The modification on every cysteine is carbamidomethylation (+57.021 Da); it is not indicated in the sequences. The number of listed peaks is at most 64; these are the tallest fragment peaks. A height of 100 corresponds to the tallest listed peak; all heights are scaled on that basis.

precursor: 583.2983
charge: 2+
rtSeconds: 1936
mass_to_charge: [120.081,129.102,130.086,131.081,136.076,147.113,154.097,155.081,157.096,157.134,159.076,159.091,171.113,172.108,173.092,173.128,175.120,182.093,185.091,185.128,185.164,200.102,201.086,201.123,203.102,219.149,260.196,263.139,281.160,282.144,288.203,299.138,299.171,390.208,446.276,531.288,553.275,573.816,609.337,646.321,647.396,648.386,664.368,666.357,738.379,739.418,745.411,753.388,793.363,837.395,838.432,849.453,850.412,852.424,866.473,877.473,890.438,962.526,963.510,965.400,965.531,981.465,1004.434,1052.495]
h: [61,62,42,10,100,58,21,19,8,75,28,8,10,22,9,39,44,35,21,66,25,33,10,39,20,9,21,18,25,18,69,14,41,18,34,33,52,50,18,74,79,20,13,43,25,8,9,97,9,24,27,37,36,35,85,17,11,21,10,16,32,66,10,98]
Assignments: 147.113 [y1], 260.196 [y2], 446.276 [y3], 609.337 [y4], 738.379 [y5], 852.424 [y6], 981.465 [y7], 1052.495 [y8], 185.128 [b2], 129.102 [y1-H2O], 130.086 [y1-NH3], 157.134 [a2], 136.076 [imm(Y)], 159.091 [imm(W)]
Leading candidate: IAENEYWLK
Confidence: fair
Runners-up: LAENEYWLK (speculative)
Leucine and isoleucine cannot be told apart here.
Precursor neutral mass: 1164.582 Da

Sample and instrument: Digestion was done with trypsin. Dissociation method: HCD.